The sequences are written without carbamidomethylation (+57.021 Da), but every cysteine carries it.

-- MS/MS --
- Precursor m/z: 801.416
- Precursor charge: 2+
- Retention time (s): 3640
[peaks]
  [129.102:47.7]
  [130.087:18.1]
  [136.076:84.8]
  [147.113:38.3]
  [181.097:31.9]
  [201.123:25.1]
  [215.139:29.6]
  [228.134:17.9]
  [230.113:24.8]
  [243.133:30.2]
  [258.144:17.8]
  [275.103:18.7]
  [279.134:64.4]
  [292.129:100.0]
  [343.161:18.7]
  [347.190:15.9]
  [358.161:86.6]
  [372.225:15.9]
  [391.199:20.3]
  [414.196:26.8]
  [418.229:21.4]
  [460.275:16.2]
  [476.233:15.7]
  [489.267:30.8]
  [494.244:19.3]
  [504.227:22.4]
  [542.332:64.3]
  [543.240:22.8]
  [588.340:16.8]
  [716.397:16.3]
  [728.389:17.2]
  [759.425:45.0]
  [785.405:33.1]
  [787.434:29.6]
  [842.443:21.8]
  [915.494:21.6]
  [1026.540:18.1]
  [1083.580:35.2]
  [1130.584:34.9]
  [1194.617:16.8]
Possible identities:
- YQVQGALNGEPQVAK	firm
Molecular formula: C70H112N20O23
Intensity explained: 44%
Bonds covered: 8 of 14
Protein match: Aspartate--tRNA ligase, cytoplasmic (GEV33_012849, A0A8J6HA15)
Measured neutral mass: 1600.817 Da
Peak assignments: 129.102 -> y1-H2O; 130.087 -> y1-NH3; 136.076 -> imm(Y); 147.113 -> y1; 201.123 -> y2-NH3; 275.103 -> b2-NH3; 292.129 -> b2; 391.199 -> b3; 414.196 -> int(LNGE); 542.332 -> y5; 728.389 -> y7; 842.443 -> y8; 1026.540 -> y10; 1083.580 -> y11; 1194.617 -> y12-NH3
Likely also present: IEDLSQQAQVAAAEK, 2+, precursor 800.91. Ions: 243.133 -> b2; 347.190 -> y3; 358.161 -> b3; 418.229 -> y4; 489.267 -> y5; 588.340 -> y6; 716.397 -> y7; 787.434 -> y8; 915.494 -> y9; 1130.584 -> y11

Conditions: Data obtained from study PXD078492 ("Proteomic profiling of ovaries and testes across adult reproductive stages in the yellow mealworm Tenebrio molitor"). The biological source of the sample is Tenebrio molitor. Sample conditions: material: ovary; time: 1 days post-eclosion. The peptides result from digestion with trypsin. Fragmentation: HCD; instrument: Q Exactive HF.